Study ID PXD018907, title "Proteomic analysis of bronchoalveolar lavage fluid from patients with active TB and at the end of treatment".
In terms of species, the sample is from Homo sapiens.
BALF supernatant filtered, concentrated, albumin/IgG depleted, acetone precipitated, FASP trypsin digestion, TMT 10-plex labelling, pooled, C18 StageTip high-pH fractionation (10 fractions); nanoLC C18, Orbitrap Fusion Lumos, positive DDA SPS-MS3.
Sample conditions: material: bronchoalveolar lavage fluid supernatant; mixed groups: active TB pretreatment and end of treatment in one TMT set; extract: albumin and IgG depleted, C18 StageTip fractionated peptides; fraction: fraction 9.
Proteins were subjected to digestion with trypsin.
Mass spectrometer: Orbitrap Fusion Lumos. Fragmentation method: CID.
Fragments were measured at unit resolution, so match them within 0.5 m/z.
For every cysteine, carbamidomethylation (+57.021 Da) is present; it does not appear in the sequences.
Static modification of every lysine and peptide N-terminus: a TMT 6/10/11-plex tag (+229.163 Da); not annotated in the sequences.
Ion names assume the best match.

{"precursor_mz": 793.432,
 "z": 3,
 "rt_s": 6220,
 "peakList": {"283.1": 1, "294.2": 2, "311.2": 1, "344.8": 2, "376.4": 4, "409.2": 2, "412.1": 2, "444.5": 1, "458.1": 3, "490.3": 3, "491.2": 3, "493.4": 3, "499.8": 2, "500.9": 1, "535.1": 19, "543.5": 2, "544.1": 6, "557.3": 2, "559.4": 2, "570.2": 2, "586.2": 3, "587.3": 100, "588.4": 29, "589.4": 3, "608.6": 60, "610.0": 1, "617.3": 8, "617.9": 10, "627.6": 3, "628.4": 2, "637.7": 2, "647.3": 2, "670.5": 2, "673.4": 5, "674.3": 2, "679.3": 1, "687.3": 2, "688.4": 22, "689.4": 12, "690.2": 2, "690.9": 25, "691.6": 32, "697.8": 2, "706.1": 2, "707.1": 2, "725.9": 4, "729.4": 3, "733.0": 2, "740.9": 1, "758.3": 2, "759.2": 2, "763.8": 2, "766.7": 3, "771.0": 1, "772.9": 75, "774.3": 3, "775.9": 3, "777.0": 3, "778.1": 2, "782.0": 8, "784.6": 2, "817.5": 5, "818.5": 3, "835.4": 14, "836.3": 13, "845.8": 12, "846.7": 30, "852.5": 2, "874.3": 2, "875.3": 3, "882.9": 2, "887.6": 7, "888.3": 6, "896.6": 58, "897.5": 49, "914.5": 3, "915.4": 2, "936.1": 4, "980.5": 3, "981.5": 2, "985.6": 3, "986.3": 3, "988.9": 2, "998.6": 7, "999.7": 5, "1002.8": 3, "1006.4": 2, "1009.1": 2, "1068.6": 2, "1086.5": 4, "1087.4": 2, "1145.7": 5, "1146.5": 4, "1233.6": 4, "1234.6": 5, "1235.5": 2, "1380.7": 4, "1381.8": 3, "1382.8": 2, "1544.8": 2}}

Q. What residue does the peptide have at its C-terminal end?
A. Lysine, written K.

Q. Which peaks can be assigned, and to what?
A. 376.4 (y1), 490.3 (y2), 587.3 (y3), 688.4 (y4), 835.4 (y5), 998.6 (y6), 1145.7 (y7), 673.4 (b4), 914.5 (b6), 985.6 (b7), 1086.5 (b8), 1233.6 (b9), 617.3 (b9^2), 1380.7 (b10), 690.9 (b10^2), 772.9 (b11^2), 845.8 (b12^2), 896.6 (b13^2), 980.5 (y6-H2O), 608.6 (b9-H2O^2), 588.4 (y3 M+1), 674.3 (b4 M+1), 689.4 (y4 M+1), 915.4 (b6 M+1), 999.7 (y6 M+1), 1087.4 (b8 M+1), 1146.5 (y7 M+1), 1381.8 (b10 M+1)

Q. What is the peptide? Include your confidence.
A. SVQEIQATFFYFTPNK
Probability: 0.99

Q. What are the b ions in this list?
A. b4, b6, b7, b8, b9, b10, b11, b12 and b13.

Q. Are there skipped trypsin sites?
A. No site was missed.

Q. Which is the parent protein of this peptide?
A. Alpha-1-acid glycoprotein 2 (ORM2, P19652), residues 58 to 73 (shared; other genes: 1).